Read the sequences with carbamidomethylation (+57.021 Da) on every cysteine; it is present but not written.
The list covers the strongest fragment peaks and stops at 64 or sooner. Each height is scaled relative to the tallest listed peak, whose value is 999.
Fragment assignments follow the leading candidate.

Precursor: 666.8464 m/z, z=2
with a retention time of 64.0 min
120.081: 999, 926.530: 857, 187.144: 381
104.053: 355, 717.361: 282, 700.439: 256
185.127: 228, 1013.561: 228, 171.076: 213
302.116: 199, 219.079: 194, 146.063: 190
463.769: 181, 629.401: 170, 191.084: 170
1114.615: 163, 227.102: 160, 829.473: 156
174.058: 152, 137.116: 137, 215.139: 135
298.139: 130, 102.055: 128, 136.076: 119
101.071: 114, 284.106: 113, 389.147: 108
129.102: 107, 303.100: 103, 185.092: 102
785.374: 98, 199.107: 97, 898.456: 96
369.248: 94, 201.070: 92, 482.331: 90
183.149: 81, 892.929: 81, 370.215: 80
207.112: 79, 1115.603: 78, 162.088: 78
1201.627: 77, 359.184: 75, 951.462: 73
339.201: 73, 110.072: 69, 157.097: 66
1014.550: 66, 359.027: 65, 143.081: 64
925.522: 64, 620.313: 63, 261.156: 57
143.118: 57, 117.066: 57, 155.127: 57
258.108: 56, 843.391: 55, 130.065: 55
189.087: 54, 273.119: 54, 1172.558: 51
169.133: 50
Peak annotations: 185.13 is y1+, 369.25 is y3+, 482.33 is y4+, 629.40 is y5+, 700.44 is y6+, 829.47 is y7+, 926.53 is y8+, 463.77 is y8++, 1013.56 is y9+, 1114.62 is y10+, 219.08 is b2+, 201.07 is b2-H2O+, 302.12 is b3-H2O+, 389.15 is b4-H2O+, 191.08 is a2+, 157.10 is internal-SP-CO, 171.08 is internal-ST-H2O, 185.09 is internal-SP, 189.09 is internal-ST, 199.11 is internal-PE-CO, 227.10 is internal-PE, 298.14 is internal-PEA, 102.06 is immonium E, 104.05 is immonium M, 120.08 is immonium F
Call: MSTSPEAFLALR[Label:13C(6)15N(4)] (very high)
PTMs: a heavy SILAC label on R12
Chemical formula: C52[13C]6H95N11[15N]4O18S
Error: -0.0 ppm
Intensity explained: 59%
Protein: DNA-dependent protein kinase catalytic subunit (PRKDC, P78527)
Species: Homo sapiens
Observed mass: 1331.678 Da

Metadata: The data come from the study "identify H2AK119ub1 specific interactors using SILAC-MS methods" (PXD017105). The biological source of the sample is Homo sapiens. Sample conditions: strain: HEK293T; material: nuclear extract pull-down; extract: mononucleosome pull-down, in-gel digest; bait: H2AK119ub1 mononucleosome and unmodified H2A mononucleosome mixed. The protein sample was treated with trypsin for digestion. The instrument was Q Exactive, and the fragmentation method was HCD.